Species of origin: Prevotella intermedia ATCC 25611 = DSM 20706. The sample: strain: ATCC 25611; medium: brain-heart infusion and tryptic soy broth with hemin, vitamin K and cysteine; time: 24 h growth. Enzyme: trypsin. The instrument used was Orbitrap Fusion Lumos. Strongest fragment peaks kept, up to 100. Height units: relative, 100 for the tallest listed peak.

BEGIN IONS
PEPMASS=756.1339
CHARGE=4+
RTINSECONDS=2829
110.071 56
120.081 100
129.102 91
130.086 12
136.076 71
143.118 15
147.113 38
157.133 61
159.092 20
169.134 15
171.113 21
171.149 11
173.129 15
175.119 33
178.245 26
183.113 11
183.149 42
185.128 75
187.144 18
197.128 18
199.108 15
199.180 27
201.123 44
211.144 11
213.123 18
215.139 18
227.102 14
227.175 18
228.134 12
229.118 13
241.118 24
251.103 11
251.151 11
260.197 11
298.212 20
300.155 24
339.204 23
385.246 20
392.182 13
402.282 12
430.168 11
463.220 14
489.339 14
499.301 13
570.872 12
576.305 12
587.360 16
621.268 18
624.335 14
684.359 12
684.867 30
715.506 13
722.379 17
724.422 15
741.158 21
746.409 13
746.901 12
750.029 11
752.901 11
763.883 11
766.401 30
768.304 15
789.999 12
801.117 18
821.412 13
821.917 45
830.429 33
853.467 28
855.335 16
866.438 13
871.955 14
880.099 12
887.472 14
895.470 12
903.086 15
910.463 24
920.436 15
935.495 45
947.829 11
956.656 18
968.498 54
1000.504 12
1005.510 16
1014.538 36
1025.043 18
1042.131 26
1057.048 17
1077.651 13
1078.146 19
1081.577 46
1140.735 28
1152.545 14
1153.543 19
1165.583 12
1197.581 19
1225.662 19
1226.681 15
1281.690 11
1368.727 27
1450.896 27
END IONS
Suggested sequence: ALISPFGGFDM(ox)PIQYSSIIDEHNAVRK [0.95]
Theoretical neutral mass: 3020.5066 Da
Mass error: -0.0 ppm
Protein's organism: Prevotella intermedia
Neutral mass: 3020.506 Da
Peptide ends: one end was not made by the enzyme
Order not shown by the fragments: A1-L2, P5-D10, P12-I13, S17-I18, N23-A24, V25-R26
Peak labels:
y1 147.113
y3 402.282
y5 587.360
y6 724.422
y7 853.467
y8 968.498
y9 1081.577
y11 1281.690
y12 1368.727
y12 2+ 684.867
y13 2+ 766.401
y14 2+ 830.429
y16 2+ 935.495
b2 185.128
b3 298.212
b4 385.246
b10 1005.510
b11 1152.545
y1-H2O 129.102
y1-NH3 130.086
y14-H2O 2+ 821.412
y14-NH3 2+ 821.917
y17-NH3 2+ 1000.504
a2 157.133
int PIQ 339.204
int PFGGFD 621.268
H immonium 110.071
F immonium 120.081
Y immonium 136.076
b11 iso1 1153.543